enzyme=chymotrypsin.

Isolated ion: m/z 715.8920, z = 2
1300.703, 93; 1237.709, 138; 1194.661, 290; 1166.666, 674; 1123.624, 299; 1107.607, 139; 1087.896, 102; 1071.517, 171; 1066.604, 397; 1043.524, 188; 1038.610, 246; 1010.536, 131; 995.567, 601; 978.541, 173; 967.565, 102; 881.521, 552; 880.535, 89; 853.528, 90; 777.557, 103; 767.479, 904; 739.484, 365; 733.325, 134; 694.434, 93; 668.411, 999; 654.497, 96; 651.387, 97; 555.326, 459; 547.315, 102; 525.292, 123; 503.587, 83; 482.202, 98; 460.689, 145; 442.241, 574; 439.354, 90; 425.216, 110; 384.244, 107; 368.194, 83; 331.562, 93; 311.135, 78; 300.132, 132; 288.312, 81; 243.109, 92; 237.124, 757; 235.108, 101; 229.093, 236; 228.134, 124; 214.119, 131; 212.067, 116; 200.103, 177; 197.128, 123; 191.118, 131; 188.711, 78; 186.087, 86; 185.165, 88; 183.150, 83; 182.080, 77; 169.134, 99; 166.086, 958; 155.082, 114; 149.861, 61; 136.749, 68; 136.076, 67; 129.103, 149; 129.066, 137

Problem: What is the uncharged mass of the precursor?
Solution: From (m/z − 1.00728) × 2 we get 1429.769 Da.

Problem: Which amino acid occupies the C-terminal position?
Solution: Phenylalanine (F)

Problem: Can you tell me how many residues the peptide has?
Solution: The peptide is 14 residues long.

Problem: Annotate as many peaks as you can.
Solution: 166.09 = y1, 237.12 = y2, 442.24 = b4, 555.33 = b5, 668.41 = b6, 767.48 = b7, 384.24 = b7^2, 881.52 = b8, 995.57 = b9, 1066.60 = b10, 1123.62 = b11, 1194.66 = b12, 425.22 = b4-NH3, 651.39 = b6-NH3, 978.54 = b9-NH3, 525.29 = b10-NH3^2, 739.48 = a7, 853.53 = a8, 967.57 = a9, 1038.61 = a10, 1166.67 = a12, 129.07 = int AG, 186.09 = int NA, 200.10 = int AGA, 214.12 = int VN, 229.09 = int NN, 243.11 = int NAG, 300.13 = int NNA

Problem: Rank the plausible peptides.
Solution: GRLDILVNNAGAAF - 0.99

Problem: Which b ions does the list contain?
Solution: b4, b5, b6, b7, b8, b9, b10, b11 and b12.

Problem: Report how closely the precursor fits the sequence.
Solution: Using the theoretical m/z of 715.8912, one obtains an error of +1.2 ppm.

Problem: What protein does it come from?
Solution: DeHydrogenases, Short chain (cror-2, Q9N5G2), residues 86 to 99; it is shared, with other genes numbering 1.

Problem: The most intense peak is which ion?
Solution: The peak at m/z 668.411 belongs to b6, i.e. the first 6 residues (GRLDIL), charge 1+.